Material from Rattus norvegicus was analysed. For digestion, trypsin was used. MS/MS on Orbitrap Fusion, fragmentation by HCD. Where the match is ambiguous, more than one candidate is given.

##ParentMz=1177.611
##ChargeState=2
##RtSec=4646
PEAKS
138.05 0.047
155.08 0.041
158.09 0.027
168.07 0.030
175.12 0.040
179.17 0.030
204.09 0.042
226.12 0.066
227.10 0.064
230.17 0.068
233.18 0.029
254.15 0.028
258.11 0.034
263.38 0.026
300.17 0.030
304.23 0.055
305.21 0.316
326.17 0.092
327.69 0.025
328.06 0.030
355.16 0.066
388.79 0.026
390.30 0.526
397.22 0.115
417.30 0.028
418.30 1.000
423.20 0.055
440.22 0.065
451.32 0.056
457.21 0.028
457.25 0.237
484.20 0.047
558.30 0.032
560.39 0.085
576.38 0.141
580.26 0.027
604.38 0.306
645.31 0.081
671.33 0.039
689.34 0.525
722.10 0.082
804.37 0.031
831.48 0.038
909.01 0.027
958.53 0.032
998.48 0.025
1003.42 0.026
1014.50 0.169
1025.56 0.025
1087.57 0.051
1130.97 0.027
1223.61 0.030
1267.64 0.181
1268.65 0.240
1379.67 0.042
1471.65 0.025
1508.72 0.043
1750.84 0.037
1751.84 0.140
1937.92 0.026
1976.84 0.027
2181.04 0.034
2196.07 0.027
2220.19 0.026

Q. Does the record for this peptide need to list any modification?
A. Yes. Present: a TMTpro tag on the N-terminus.

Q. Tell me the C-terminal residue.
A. Arginine, i.e. R.

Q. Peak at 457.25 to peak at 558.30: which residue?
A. Measured gap 101.05 versus residue mass 101.05: a match to threonine (T).

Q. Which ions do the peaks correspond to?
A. y1+ at 175.12; y5+ at 457.25; y6+ at 558.30; y7+ at 689.34; y8+ at 804.37; y10+ at 1014.50; y13+ at 1267.64; y17+ at 1750.84; b1+ at 418.30; b2+ at 604.38; b5+ at 958.53; b6+ at 1087.57; y1-NH3+ at 158.09; y5-NH3+ at 440.22; y7-H2O+ at 671.33; a1+ at 390.30; a2+ at 576.38; internal PG at 155.08; internal PGA at 226.12; internal PE at 227.10; internal PGV at 254.15; internal EQ at 258.11; internal PLD at 326.17; internal PEQ at 355.16; internal PLDM at 457.21; internal PEQE at 484.20; whole tag at 305.21; y13+ isotope at 1268.65

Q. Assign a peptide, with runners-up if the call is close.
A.
* (tmtpro)-LWPEQEPGVPLDMTPGAGR (99%)

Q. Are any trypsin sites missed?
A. Missed sites: 0.